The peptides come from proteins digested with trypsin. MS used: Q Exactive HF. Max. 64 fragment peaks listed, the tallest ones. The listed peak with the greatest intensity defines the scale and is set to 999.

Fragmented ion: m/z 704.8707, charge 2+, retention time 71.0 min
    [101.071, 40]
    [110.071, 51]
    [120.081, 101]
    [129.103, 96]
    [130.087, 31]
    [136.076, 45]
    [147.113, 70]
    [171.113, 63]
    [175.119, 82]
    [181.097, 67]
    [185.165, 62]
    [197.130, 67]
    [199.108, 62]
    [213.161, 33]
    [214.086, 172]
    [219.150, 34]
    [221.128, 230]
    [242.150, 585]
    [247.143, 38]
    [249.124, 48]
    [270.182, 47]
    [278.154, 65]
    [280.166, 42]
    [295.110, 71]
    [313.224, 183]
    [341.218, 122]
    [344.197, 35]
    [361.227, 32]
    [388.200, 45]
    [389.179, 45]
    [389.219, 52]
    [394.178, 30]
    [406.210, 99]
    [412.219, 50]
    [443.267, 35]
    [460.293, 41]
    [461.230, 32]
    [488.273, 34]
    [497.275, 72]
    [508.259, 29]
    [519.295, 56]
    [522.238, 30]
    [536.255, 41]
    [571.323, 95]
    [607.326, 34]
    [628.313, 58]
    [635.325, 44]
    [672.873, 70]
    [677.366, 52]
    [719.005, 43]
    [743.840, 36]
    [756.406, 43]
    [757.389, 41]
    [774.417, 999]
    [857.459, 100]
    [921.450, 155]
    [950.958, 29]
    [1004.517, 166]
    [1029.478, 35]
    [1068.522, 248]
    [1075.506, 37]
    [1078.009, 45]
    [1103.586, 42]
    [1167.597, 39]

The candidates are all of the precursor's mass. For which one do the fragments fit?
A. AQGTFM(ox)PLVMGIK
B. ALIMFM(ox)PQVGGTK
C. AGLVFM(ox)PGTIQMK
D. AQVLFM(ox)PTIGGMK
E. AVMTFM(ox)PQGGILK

C; AGLVFM(ox)PGTIQMK. Matched fragment ions of the b and y series: 1 for A, 1 for B, 13 for C, 2 for D and 2 for E.

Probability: 99%
Interpreted peaks:
101.07,a_2
120.08,imm. F
129.10,y_1-H2O
130.09,y_1-NH3
147.11,y_1
171.11,int. GL
185.17,int. LV-CO
213.16,int. LV
219.15,int. VF-CO
242.15,b_3
247.14,int. VF
270.18,int. GLV
278.15,y_2
295.11,int. FM(ox)
313.22,a_4
341.22,b_4
388.20,y_3-H2O
389.18,y_3-NH3
394.18,int. VFM(ox)
406.21,y_3
461.23,y_8++
497.28,int. PGTIQ
519.30,y_4
571.32,b_6-CH4SO
607.33,a_6
628.31,int. PGTIQM
635.33,b_6
672.87,prec-CH4SO++
677.37,y_6
756.41,y_7-H2O
757.39,y_7-NH3
774.42,y_7
857.46,y_8-CH4SO
921.45,y_8
1004.52,y_9-CH4SO
1068.52,y_9
1103.59,y_10-CH4SO
1167.60,y_10